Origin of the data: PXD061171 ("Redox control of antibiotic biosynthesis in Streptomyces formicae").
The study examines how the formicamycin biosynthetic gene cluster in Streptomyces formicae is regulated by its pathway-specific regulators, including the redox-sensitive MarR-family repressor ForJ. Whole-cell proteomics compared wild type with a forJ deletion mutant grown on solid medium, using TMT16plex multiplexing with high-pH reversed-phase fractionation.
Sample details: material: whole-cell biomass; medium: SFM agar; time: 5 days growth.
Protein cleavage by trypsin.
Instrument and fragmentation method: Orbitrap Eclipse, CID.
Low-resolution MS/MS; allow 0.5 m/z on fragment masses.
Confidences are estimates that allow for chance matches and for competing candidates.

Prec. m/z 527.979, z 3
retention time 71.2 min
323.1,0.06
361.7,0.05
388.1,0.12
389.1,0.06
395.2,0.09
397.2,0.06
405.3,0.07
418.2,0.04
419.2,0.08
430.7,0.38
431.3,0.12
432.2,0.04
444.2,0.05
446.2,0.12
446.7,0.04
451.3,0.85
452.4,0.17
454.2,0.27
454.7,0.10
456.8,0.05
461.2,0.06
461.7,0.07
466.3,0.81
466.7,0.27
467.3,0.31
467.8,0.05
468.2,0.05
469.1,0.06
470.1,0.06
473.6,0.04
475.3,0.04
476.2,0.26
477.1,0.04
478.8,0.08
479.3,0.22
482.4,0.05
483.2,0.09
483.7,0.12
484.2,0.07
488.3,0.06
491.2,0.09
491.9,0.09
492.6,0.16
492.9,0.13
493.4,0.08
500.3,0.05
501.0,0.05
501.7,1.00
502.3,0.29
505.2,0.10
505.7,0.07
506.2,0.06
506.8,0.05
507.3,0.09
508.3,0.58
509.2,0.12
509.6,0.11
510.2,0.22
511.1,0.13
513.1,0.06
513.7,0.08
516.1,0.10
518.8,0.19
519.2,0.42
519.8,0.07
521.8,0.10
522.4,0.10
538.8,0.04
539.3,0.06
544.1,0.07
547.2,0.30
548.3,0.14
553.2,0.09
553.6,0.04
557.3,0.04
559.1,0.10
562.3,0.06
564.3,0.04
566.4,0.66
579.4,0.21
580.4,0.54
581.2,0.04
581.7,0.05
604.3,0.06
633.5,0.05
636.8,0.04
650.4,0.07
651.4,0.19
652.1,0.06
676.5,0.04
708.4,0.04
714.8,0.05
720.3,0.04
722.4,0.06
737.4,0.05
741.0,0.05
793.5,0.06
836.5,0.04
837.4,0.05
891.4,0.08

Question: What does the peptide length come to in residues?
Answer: The peptide is 9 residues long.

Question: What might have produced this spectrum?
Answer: {"(+304.21)-GQWLAAAEK(+304.21)": 0.99}

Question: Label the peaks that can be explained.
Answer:
m/z 501.7: b7^2
m/z 451.3: y1
m/z 466.3: b6^2
m/z 566.4: b8^2
m/z 580.4: y2
m/z 430.7: b5^2
m/z 651.4: y3
m/z 452.4: y1 iso1
m/z 492.9: b7-H2O^2
m/z 395.2: b4^2
m/z 793.5: y5
m/z 722.4: y4
m/z 581.2: y2 iso1
m/z 676.5: b3

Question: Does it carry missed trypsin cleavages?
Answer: No.

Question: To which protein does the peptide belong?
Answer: Glutathione hydrolase proenzyme (KY5_6696, A0A291QJS0), residues 561 to 569.

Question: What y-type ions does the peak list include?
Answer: y1, y2, y3, y4 and y5.